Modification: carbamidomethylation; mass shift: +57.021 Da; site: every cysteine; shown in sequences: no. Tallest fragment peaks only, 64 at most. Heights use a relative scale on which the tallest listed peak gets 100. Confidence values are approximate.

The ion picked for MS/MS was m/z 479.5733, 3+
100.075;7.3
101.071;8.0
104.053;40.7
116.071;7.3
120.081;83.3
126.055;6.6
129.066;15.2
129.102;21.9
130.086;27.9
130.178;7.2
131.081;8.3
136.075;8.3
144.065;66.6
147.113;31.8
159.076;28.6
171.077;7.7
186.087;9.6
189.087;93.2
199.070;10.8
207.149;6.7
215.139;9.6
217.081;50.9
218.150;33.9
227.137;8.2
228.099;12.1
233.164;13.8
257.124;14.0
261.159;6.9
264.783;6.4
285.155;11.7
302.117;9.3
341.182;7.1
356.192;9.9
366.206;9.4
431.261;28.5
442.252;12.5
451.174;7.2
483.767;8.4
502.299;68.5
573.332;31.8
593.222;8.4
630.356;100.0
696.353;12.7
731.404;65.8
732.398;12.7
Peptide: DTMSTGLTGAANVAK (0.99)
Modified residues: none; Error: +0.3 ppm; Matched intensity: 71%; Source protein: Perilipin-4 (PLIN4, Q96Q06); Neutral mass: 1435.698 Da; Residues the ladder does not order: D1-T2, M3-G6, N12-V13
Identified fragments:
100.075;7.3 [?]
101.071;8.0 [int. GA-CO]
104.053;40.7 [imm(M)]
116.071;7.3 [?]
120.081;83.3 [?]
126.055;6.6 [?]
129.066;15.2 [int. GA]
129.102;21.9 [y1-H2O]
130.086;27.9 [y1-NH3]
130.178;7.2 [?]
131.081;8.3 [int. TG-CO]
136.075;8.3 [?]
144.065;66.6 [?]
147.113;31.8 [y1]
159.076;28.6 [int. TG]
171.077;7.7 [?]
186.087;9.6 [int. AN]
189.087;93.2 [a2]
199.070;10.8 [b2-H2O]
207.149;6.7 [?]
215.139;9.6 [int. LT]
217.081;50.9 [b2]
218.150;33.9 [y2]
227.137;8.2 [?]
228.099;12.1 [?]
233.164;13.8 [?]
257.124;14.0 [int. AAN]
261.159;6.9 [?]
264.783;6.4 [?]
285.155;11.7 [int. ANV]
302.117;9.3 [?]
341.182;7.1 [?]
356.192;9.9 [int. AANV]
366.206;9.4 [y8^2]
431.261;28.5 [y4]
442.252;12.5 [y10-H2O^2]
451.174;7.2 [?]
483.767;8.4 [?]
502.299;68.5 [y5]
573.332;31.8 [y6]
593.222;8.4 [b6]
630.356;100.0 [y7]
696.353;12.7 [?]
731.404;65.8 [y8]
732.398;12.7 [?]

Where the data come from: Species: Homo sapiens. Label-free proteomics compared omental adipose tissue from individuals with gestational diabetes mellitus and individuals with normal glucose tolerance to find proteins linked to insulin resistance. Six patients per group were analysed, and follow-up knockdown work used 3T3-L1 adipocytes. Omental adipose tissue proteins were digested, 15 µg loaded per run, and analysed by label-free LC-MS/MS on a Q Exactive. Proteolysis: trypsin. Spectra were acquired by HCD fragmentation.